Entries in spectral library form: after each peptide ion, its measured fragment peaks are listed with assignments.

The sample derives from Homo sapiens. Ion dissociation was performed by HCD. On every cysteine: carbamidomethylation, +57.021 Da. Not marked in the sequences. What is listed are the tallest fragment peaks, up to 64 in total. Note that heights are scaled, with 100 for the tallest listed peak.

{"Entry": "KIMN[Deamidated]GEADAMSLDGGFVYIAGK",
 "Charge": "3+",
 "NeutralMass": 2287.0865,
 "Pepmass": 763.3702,
 "m_z": [102.055,104.053,110.072,120.081,129.102,130.086,136.076,147.113,173.128,175.119,183.113,186.123,201.069,201.123,204.134,219.113,221.128,229.118,230.078,231.113,233.128,249.123,249.159,261.123,262.118,263.140,275.171,277.155,302.099,303.174,332.160,349.151,361.187,364.233,373.143,373.223,377.144,388.256,463.255,476.216,488.169,488.245,524.251,551.320,559.189,562.275,614.398,619.202,639.276,650.388,674.319,690.234,745.357,746.468,806.345,854.482,860.381,911.494,931.420,1026.525,1036.387,1062.457,1131.489,1149.488],
 "intensity": [17,51,17,100,86,18,26,32,54,13,11,15,10,46,45,10,11,19,12,15,31,15,14,26,15,11,80,11,10,13,20,10,13,11,17,12,21,39,14,15,11,11,14,43,11,11,10,13,14,24,14,13,13,10,15,12,38,35,44,37,11,13,16,14],
 "ion": ["Imm-E","Imm-M","","Imm-F","y1-18","y1-17","Imm-Y","y1","int(SL-28)","","int(SL-18)","y2-18","","int(SL)","y2","","","int(LD)","int(DGG)","","","","int(YI-28)","","int(GGF)","int(VY)","y3","int(YI)","int(N[Deamidated]GE)","","","","int(GGFV)","","","b3","int(DGGF)","y4","","","","","","y5","","","","","","y6","b6","","b7","","","y8","b8","y9","b9","y10","","b10","b11-18","b11"]}
Posterior probability: 99%